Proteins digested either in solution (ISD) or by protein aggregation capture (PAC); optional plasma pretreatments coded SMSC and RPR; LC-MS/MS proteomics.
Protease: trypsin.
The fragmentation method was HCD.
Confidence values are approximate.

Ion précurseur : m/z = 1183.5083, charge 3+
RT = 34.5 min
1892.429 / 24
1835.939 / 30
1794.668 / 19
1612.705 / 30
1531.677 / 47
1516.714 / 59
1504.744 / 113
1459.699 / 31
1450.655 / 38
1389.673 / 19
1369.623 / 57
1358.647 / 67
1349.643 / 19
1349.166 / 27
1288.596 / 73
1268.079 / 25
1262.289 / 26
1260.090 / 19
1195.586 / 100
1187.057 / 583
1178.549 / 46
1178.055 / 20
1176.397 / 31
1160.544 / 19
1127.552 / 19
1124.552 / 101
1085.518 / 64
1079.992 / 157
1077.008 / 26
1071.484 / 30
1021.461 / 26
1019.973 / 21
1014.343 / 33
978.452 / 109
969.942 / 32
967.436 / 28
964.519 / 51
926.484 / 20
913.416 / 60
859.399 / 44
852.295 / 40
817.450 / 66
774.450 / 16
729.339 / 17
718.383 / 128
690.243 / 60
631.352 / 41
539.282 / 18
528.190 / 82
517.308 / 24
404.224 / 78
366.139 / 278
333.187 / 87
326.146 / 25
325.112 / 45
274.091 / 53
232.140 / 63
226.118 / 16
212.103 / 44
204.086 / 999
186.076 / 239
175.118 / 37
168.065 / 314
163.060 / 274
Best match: ITPNNNGTYAC[Carbamidomethyl]FVSNLATGR with an N-glycan of about 1378 Da, composition not settled
Probability: 90%
Other candidates: none in contention
Precursor neutral mass: 3547.503 Da
Peak labels: 168.065 (ox HexNAc-2H2O), 175.118 (y1), 186.076 (ox HexNAc-H2O), 204.086 (ox HexNAc), 212.103 (internal-PN), 232.140 (y2), 326.146 (internal-PNN), 333.187 (y3), 366.139 (ox HexHexNAc), 404.224 (y4), 517.308 (y5), 528.190 (ox Hex2HexNAc), 631.352 (y6), 718.383 (y7), 817.450 (y8), 859.399 (Y2^3), 913.416 (Y3^3), 964.519 (y9), 967.436 (Y4^3), 969.942 (y18-NH3^2), 978.452 (y18^2), 1019.973 (y19-H2O^2), 1021.461 (Y5^3), 1085.518 (Y0^2), 1124.552 (y10), 1178.549 (y11-NH3), 1187.057 (Y1^2), 1195.586 (y11), 1288.596 (Y2^2), 1358.647 (y12), 1369.623 (Y3^2), 1450.655 (Y4^2), 1459.699 (y13), 1516.714 (y14), 1531.677 (Y5^2)